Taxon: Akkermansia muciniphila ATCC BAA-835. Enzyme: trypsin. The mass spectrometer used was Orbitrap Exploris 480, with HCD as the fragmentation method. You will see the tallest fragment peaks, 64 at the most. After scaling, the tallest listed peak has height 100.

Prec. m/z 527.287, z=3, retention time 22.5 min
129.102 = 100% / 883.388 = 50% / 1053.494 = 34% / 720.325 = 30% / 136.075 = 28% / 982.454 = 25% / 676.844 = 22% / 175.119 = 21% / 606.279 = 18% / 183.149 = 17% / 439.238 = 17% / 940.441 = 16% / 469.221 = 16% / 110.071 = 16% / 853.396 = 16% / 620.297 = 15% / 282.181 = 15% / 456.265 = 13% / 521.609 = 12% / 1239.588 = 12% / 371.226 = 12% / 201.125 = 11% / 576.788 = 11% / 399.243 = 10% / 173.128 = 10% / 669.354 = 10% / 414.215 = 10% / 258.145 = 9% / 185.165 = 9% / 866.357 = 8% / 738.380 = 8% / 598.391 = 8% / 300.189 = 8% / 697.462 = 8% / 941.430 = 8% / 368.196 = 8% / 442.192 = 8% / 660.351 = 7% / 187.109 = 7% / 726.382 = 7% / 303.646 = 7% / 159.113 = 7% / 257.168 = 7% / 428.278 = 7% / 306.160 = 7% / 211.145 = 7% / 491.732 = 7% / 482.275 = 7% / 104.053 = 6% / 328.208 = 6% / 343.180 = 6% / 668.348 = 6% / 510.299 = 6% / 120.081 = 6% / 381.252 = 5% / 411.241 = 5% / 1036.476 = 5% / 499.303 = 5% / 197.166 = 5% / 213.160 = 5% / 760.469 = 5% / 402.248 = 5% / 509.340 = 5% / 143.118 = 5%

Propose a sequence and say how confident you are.
- KVLSVAVYNHYMR [99%]

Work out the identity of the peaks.
* 175.119 = y1+
* 306.160 = y2+
* 469.221 = y3+
* 606.279 = y4+
* 303.646 = y4++
* 720.325 = y5+
* 883.388 = y6+
* 442.192 = y6++
* 982.454 = y7+
* 491.732 = y7++
* 1053.494 = y8+
* 576.788 = y9++
* 1239.588 = y10+
* 620.297 = y10++
* 676.844 = y11++
* 726.382 = y12++
* 598.391 = b6+
* 697.462 = b7+
* 866.357 = y6-NH3+
* 1036.476 = y8-NH3+
* 211.145 = b2-NH3+
* 509.340 = b5-H2O+
* 521.609 = parent-NH3+++
* 159.113 = int(SV-CO)
* 173.128 = int(LS-CO)
* 185.165 = int(VL-CO)
* 187.109 = int(SV)
* 201.125 = int(LS)
* 213.160 = int(VL)
* 258.145 = int(SVA)
* 371.226 = int(LSVA)
* 104.053 = immonium M
* 110.071 = immonium H
* 136.075 = immonium Y

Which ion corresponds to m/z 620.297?
The peak at m/z 620.297 is assigned to y10++, which represents the last 10 residues (SVAVYNHYMR), charge 2+.

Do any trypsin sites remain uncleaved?
missed=1; after K1.

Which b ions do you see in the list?
b6 and b7.